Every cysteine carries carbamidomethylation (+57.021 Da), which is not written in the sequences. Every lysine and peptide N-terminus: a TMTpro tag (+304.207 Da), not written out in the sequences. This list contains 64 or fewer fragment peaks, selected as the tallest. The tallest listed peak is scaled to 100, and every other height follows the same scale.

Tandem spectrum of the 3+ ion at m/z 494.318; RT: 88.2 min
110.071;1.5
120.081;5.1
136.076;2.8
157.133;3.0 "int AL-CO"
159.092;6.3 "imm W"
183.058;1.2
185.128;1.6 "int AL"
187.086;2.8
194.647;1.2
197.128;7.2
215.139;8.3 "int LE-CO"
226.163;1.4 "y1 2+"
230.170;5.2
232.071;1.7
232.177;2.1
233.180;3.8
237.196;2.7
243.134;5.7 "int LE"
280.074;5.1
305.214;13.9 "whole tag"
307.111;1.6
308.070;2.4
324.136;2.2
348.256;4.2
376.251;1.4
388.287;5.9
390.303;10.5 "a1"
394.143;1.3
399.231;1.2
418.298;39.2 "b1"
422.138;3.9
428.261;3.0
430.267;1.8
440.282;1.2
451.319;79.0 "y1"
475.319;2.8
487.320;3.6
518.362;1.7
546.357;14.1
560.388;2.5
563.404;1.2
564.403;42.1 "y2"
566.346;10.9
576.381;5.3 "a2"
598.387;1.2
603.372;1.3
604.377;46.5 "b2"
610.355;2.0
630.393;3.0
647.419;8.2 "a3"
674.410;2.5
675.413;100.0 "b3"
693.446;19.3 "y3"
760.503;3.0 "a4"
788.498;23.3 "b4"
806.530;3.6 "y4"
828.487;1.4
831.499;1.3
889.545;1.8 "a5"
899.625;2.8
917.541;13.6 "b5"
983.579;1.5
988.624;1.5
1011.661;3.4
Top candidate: IWALELK (99%)
Chemical formula: C59[13C]14H119N11[15N]4O16
Matched intensity: 77%
Backbone bonds with an ion: 6 of 6
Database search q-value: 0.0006
Organism: Rattus norvegicus
Order not fixed by the main ion series: none

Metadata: Sample species: Rattus norvegicus. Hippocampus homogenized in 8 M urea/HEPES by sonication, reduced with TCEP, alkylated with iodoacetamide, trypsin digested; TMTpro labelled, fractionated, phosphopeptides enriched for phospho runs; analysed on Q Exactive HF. Sample conditions: material: hippocampus; time: aged (70 weeks old at start); tmt mix: ethanol gavage and water gavage rats; fraction: 19. Proteins were cut into peptides with trypsin. MS instrument: Q Exactive HF.